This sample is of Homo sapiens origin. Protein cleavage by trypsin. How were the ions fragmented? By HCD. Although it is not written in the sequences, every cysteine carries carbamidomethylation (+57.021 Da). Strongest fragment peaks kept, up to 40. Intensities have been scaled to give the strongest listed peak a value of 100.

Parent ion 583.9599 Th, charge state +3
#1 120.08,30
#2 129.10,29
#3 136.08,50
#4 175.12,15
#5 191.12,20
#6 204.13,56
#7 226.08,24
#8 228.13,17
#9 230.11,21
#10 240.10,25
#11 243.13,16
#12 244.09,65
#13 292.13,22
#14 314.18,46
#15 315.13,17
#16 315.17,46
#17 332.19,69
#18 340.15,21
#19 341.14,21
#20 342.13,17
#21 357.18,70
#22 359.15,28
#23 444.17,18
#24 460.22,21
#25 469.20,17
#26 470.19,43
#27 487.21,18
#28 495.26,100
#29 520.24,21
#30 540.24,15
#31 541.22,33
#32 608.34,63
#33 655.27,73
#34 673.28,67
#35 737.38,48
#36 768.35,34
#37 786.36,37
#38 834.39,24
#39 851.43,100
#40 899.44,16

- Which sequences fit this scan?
  QTEQADLINELYQGK [99%]

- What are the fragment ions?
  495.26 is y4+, 851.43 is y7+, 655.27 is b6-H2O+, 357.18 is int INE, 332.19 is y3+, 673.28 is b6+, 244.09 is int NE, 608.34 is y5+, 204.13 is y2+, 136.08 is Imm-Y, 737.38 is y6+, 315.17 is y3-NH3+, 314.18 is y3-H2O+, 470.19 is b4-NH3+, 786.36 is b7+, 768.35 is b7-H2O+, 541.22 is b5-NH3+, 129.10 is y1-H2O+, 359.15 is b3+, 226.08 is int NE-H2O, 834.39 is y7-NH3+, 292.13 is int YQ, 230.11 is b2+, 520.24 is int NELY, 341.14 is b3-H2O+, 487.21 is b4+, 444.17 is int EQAD, 315.13 is int QAD, 228.13 is int IN, 469.20 is b4-H2O+, 342.13 is b3-NH3+, 243.13 is int EL, 540.24 is b5-H2O+

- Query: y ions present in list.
  y2, y3, y4, y5, y6 and y7.

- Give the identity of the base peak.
  m/z 495.26 represents y4+, namely the last 4 residues (YQGK), charge 1+.